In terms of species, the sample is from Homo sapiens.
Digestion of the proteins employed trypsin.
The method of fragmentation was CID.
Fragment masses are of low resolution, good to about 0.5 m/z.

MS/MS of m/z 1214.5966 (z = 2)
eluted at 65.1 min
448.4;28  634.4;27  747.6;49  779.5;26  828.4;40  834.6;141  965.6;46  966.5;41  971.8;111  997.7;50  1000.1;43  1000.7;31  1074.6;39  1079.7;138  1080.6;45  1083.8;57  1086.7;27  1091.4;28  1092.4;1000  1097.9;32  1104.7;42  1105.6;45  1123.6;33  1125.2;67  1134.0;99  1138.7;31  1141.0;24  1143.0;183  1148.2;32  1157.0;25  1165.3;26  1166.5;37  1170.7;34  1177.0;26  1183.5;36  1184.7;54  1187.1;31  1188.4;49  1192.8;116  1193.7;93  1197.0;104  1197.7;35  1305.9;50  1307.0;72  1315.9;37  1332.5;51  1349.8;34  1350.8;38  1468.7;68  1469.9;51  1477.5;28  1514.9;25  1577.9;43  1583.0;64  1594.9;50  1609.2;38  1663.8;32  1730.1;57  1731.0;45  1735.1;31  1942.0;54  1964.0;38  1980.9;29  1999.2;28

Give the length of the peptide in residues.
22 amino acid residues.

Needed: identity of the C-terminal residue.
Lysine, K.

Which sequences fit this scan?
{"SGTPSGPDFNYILNMSLWSLTK": "firm"}

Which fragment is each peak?
y19²⁺ 1092.4; y20²⁺ 1143.0; y7 834.6; y9 1079.7; y10 1192.8; y16²⁺ 971.8; y20-H2O²⁺ 1134.0; y10 13C 1193.7; y13 1583.0; y14 1730.1; y16 1942.0; y11 1305.9; b15 1594.9; y6 747.6; y8 965.6; y9 13C 1080.6; y14 13C 1731.0; b11-H2O 1105.6; b15-NH3 1577.9; b9-H2O 828.4; b18-NH3 1964.0; b13 1349.8; b11 1123.6; y4 448.4; y17 1999.2; y5 634.4

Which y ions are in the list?
y4, y5, y6, y7, y8, y9, y10, y11, y13, y14, y16, y17, y19 and y20.

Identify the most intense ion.
Ion y19²⁺ is the peak at m/z 1092.4: the last 19 residues (PSGPDFNYILNMSLWSLTK), charge 2+.

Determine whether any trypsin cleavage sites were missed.
No missed sites.

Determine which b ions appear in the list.
b11, b13 and b15.